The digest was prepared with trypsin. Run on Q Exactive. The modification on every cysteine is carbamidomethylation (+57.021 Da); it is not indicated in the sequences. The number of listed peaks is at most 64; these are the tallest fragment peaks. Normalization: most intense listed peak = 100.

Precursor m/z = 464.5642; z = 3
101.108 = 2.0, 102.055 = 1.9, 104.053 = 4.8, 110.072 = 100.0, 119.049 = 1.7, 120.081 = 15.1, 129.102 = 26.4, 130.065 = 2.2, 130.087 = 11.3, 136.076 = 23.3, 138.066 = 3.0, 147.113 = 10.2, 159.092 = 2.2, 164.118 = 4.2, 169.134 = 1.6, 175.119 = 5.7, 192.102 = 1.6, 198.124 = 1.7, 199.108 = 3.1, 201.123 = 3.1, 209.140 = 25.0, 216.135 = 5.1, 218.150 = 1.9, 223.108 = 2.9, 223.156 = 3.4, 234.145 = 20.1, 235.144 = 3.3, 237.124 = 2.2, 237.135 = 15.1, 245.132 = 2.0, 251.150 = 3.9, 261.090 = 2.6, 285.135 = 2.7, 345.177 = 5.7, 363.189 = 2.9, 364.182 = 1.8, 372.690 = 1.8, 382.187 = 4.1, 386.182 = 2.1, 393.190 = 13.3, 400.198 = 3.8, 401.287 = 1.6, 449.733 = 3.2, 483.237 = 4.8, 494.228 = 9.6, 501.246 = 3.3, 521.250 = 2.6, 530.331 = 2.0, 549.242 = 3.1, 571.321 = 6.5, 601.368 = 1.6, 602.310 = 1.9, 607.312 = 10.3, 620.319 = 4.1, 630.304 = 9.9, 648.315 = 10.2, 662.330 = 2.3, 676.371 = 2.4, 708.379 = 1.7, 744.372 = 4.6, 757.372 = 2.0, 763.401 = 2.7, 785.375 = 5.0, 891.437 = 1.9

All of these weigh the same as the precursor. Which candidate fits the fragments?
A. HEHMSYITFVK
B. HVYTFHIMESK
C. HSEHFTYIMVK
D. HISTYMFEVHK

Best fit: B
The number of matched b and y ions is 1 for A, 15 for B, 1 for C and 2 for D.

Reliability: 99%
Matched peaks: 101.108 (immonium K); 102.055 (immonium E); 104.053 (immonium M); 110.072 (immonium H); 120.081 (immonium F); 129.102 (y1-18); 130.087 (y1-17); 136.076 (immonium Y); 147.113 (y1); 209.140 (a2); 216.135 (y2-18); 223.156 (HI-28 internal); 234.145 (y2); 237.135 (b2); 245.132 (IM internal); 251.150 (HI internal); 261.090 (ME internal); 285.135 (FH internal); 345.177 (y3-18); 363.189 (y3); 372.690 (y6^2); 382.187 (b3-18); 386.182 (TFH internal); 393.190 (b6^2); 400.198 (b3); 449.733 (b7^2); 483.237 (b4-18); 494.228 (y4); 501.246 (b4); 549.242 (YTFH internal); 607.312 (y5); 620.319 (a5); 630.304 (b5-18); 648.315 (b5); 744.372 (y6); 785.375 (b6); 891.437 (y7)